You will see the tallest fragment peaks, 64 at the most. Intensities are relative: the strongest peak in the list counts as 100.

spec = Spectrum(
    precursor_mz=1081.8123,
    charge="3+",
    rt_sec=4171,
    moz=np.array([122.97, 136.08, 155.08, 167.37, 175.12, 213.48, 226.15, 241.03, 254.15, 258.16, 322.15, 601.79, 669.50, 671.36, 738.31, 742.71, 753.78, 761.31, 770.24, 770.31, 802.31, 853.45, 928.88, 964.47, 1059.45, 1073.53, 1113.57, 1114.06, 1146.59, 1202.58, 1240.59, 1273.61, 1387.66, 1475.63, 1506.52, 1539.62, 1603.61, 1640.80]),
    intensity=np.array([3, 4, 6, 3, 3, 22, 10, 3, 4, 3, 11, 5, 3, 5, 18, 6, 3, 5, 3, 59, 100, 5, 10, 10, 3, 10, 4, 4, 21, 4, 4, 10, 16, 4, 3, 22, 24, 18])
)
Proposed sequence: FPPLGGGGGIGYEANPGVPPATM(+31.99)SGSMMGSDM(+15.99)R
ID confidence: 0.15
Other candidates: FPPLGGGGGIGYEANPGVPPATMSGSMM(+31.99)GSDM(+15.99)R - 0.10; FPPLGGGGGIGYEANPGVPPATMSGSM(+31.99)MGSDM(+15.99)R - 0.10; something unlisted - 0.65
The site of the modification is ambiguous.
Ions assigned (best match):
175.12 → y(1)
322.15 → y(2)
753.78 → y(14)++
1603.61 → y(15)
802.31 → y(15)++
928.88 → y(18)++
853.45 → b(10)
1073.53 → b(12)
1202.58 → b(13)
1273.61 → b(14)
1387.66 → b(15)
1640.80 → b(18)
258.16 → y(2)-CH4SO
1539.62 → y(15)-CH4SO
770.31 → y(15)-CH4SO++
155.08 → int(PG)
254.15 → int(PGV)
136.08 → immonium Y

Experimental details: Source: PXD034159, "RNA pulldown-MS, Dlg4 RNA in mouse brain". The analysed material came from Mus musculus. The sample: material: brain lysate; extract: RNA pulldown eluate (biotin elution). Protein digestion was performed with trypsin. The measurements were made on Q Exactive HF.